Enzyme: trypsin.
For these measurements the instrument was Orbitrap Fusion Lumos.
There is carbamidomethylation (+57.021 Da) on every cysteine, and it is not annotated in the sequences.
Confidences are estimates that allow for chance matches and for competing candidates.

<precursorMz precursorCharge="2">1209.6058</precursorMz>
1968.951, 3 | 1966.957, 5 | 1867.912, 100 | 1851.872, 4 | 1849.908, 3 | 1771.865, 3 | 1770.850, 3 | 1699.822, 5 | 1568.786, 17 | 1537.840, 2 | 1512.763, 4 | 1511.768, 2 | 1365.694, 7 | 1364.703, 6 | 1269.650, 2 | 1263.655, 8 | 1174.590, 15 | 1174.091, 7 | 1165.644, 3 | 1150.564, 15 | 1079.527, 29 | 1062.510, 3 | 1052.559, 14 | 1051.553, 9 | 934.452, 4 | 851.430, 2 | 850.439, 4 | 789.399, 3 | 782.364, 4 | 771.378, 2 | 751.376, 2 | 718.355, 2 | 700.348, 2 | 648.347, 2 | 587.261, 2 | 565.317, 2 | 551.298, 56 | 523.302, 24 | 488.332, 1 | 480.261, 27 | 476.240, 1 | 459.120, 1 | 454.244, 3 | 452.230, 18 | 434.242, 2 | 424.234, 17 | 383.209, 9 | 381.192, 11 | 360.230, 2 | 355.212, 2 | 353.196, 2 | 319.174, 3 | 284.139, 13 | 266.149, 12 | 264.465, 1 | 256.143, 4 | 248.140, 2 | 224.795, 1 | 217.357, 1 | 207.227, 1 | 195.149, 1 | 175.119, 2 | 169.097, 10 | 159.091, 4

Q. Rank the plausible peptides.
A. APPWVPAMGFTLAPSLGCFVGSR
How sure: 99%
Alternative assignments: none

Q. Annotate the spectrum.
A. y18+ 1867.912, b5+ 551.298, y10+ 1079.527, int. PPWV 480.261, a5+ 523.302, b4+ 452.230, a4+ 424.234, y15+ 1568.786, y22++ iso1 1174.590, y11+ 1150.564, int. PW 284.139, b3+ 266.149, int. PPW 381.192, b2+ 169.097, int. PWV 383.209, y12+ 1263.655, y22++ 1174.091, y13+ iso1 1365.694, y13+ 1364.703, y16+ 1699.822, y19+ 1966.957, immonium W 159.091, y7+ 782.364, b8+ 850.439, int. PW-CO 256.143, y14+ iso1 1512.763, y18++ 934.452, y17+ iso1 1771.865, int. WVPA 454.244, y3+ 319.174, y18-H2O+ 1849.908, y17+ 1770.850, y10-NH3+ 1062.510, y5+ 565.317, y14+ 1511.768, y1+ 175.119, b6+ 648.347, b3-H2O+ 248.140

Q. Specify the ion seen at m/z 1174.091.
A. The peak at m/z 1174.091 is assigned to y22++, which represents the last 22 residues (PPWVPAMGFTLAPSLGCFVGSR), charge 2+.

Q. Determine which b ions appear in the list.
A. b2, b3, b4, b5, b6 and b8.

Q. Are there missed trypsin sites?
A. The peptide contains none.